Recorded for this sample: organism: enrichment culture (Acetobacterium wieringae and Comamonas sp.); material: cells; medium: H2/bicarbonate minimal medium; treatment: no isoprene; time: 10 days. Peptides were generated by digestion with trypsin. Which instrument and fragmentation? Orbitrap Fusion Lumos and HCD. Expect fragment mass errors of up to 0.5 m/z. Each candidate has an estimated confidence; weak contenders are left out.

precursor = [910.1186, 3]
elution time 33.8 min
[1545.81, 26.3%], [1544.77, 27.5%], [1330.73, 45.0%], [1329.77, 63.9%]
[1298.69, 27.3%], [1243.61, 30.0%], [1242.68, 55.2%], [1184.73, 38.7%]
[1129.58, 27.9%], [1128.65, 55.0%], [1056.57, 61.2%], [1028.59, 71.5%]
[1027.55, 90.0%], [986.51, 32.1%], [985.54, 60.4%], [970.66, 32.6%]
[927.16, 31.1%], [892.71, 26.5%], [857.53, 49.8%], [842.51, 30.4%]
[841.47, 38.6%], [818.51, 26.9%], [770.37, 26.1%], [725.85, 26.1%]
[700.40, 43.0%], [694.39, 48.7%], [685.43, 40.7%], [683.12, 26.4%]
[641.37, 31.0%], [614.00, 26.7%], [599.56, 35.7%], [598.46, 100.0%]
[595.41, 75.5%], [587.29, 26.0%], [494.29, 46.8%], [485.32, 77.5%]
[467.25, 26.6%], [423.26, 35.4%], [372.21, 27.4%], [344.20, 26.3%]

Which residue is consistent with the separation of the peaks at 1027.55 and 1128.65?
A residue mass of 101.05, that of threonine (T), matches the observed gap of 101.10.

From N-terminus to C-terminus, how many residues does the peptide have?
The peptide has 26 residues.

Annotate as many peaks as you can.
* 344.20 = a4
* 372.21 = b4
* 423.26 = y3
* 467.25 = b5-H2O
* 485.32 = b5
* 494.29 = y4
* 595.41 = y5
* 598.46 = b6
* 599.56 = b6 13C
* 685.43 = b7
* 694.39 = y6
* 700.40 = b14^2
* 841.47 = y7
* 857.53 = b9
* 970.66 = y8
* 985.54 = b10
* 986.51 = b10 13C
* 1027.55 = y9
* 1028.59 = y9 13C
* 1056.57 = b11
* 1128.65 = y10
* 1129.58 = y10 13C
* 1184.73 = b12
* 1242.68 = y11
* 1243.61 = y11 13C
* 1298.69 = b13
* 1329.77 = y12
* 1330.73 = y12 13C
* 1544.77 = y14
* 1545.81 = y14 13C

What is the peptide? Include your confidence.
1) KGSVIISGDQAQNTSNTGEFVTAFEK (confidence 99%)

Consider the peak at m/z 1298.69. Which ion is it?
The peak at m/z 1298.69 is b13: the first 13 residues (KGSVIISGDQAQN), charge 1+.

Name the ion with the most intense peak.
The peak at m/z 598.46 is b6: the first 6 residues (KGSVII), charge 1+.

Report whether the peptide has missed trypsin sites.
1 found, after K1.

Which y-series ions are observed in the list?
y3, y4, y5, y6, y7, y8, y9, y10, y11, y12 and y14.